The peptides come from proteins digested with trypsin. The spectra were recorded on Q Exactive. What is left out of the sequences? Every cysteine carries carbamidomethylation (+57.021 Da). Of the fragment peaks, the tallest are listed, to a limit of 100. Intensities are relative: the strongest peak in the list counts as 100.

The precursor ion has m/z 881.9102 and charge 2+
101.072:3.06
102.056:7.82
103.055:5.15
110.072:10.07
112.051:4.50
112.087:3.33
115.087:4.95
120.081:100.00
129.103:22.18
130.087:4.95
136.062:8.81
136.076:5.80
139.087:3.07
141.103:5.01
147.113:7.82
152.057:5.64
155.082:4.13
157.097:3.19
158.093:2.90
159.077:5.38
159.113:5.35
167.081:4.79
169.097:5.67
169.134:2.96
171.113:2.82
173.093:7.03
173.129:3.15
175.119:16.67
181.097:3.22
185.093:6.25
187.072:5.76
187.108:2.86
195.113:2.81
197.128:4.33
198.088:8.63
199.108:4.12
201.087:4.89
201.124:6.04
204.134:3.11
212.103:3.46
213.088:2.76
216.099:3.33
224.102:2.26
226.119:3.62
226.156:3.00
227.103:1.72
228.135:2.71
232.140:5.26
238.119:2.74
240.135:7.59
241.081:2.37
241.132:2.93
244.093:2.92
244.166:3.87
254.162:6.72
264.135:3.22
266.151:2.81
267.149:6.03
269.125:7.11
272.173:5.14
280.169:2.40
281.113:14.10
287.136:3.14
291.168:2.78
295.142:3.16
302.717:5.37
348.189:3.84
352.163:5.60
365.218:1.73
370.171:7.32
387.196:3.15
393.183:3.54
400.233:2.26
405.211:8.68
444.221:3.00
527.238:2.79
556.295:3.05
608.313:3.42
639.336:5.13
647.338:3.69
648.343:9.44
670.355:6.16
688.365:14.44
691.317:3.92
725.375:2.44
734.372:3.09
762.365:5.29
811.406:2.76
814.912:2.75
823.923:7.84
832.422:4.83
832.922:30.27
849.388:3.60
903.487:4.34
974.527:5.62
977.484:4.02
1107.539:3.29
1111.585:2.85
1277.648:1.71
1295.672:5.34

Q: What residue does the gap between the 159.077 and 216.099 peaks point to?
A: Gap: 57.022 | Match: glycine (G) | Residue mass: 57.021

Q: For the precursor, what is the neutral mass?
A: Multiplying (m/z − 1.00728) by 2 gives a neutral mass of 1761.806 Da.

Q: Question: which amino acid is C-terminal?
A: Lysine, symbol K.

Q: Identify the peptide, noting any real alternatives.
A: TGGAT(ph)PSHASKPSVGGSGK (0.98)

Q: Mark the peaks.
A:
mz,ion
110.072,immonium H
129.103,y1-H2O
130.087,y1-NH3
147.113,y1
159.077,b2
187.108,y2-NH3
198.088,b3-H2O
204.134,y2
216.099,b3
269.125,b4-H2O
287.136,b4
291.168,y3
348.189,y4
370.171,b5-H3PO4
387.196,y5-H2O
405.211,y5
556.295,y12 2+
608.313,int(PSHASK)
639.336,y14-H2O 2+
648.343,y14 2+
670.355,y8-H2O
688.365,y8
691.317,b8-H3PO4
725.375,y16-H3PO4 2+
762.365,b9-H3PO4
832.922,precursor-H3PO4 2+
849.388,b10-H3PO4
903.487,y10
974.527,y11
977.484,b11-H3PO4
1111.585,y12
1277.648,y14-H2O
1295.672,y14

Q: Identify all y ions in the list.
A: y1, y2, y3, y4, y5, y8, y10, y11, y12 and y14.

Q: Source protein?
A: Fimbrin (fim, Q7RVP7), residues 105 to 123.